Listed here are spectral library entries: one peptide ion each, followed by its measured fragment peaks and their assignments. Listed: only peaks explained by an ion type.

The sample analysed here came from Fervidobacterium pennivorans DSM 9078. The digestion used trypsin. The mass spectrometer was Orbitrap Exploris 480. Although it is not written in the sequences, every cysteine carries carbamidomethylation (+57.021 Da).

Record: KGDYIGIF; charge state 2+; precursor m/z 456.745
```text
120.081/100 "F immonium"
136.075/32 "Y immonium"
166.086/60 "y1+"
186.124/3 "b2+"
283.140/3 "b3-H2O+"
301.150/5 "b3+"
336.118/3 "GDY internal"
436.220/3 "a4+"
446.205/2 "b4-H2O+"
449.202/2 "GDYI internal"
464.214/5 "b4+"
549.304/5 "a5+"
577.297/3 "b5+"
606.322/12 "a6+"
616.306/7 "b6-H2O+"
634.318/22 "b6+"
719.411/8 "a7+"
747.405/8 "b7+"
```
Certainty: 98%

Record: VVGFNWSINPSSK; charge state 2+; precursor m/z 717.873
```text
120.081/50 "F immonium"
129.102/44 "y1-H2O+"
147.113/7 "y1+"
159.092/7 "W immonium"
171.149/100 "a2+"
199.144/40 "b2+"
234.145/8 "y2+"
256.167/24 "b3+"
304.166/5 "VGF internal"
319.139/8 "GFN internal"
400.218/7 "y4-H2O+"
418.229/61 "y4+"
514.259/4 "y5-H2O+"
515.245/6 "y5-NH3+"
532.273/34 "y5+"
610.296/4 "y11-NH3++"
645.361/18 "y6+"
732.386/44 "y7+"
918.466/34 "y8+"
1032.508/31 "y9+"
1236.601/45 "y11+"
```
Certainty: 99%

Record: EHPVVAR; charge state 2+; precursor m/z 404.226
```text
157.108/1 "y1-H2O+"
158.092/6 "y1-NH3+"
169.133/5 "PV-CO internal"
171.112/2 "VA internal"
175.119/30 "y1+"
197.129/7 "PV internal"
229.131/3 "y2-NH3+"
239.114/10 "a2+"
246.155/2 "y2+"
249.098/35 "b2-H2O+"
267.109/33 "b2+"
271.177/7 "y5++"
296.197/5 "PVV internal"
328.198/2 "y3-NH3+"
339.706/3 "y6++"
345.224/6 "y3+"
367.233/2 "PVVA internal"
395.220/1 "p-H2O++"
444.293/6 "y4+"
524.320/5 "y5-NH3+"
541.345/100 "y5+"
```
Certainty: 99%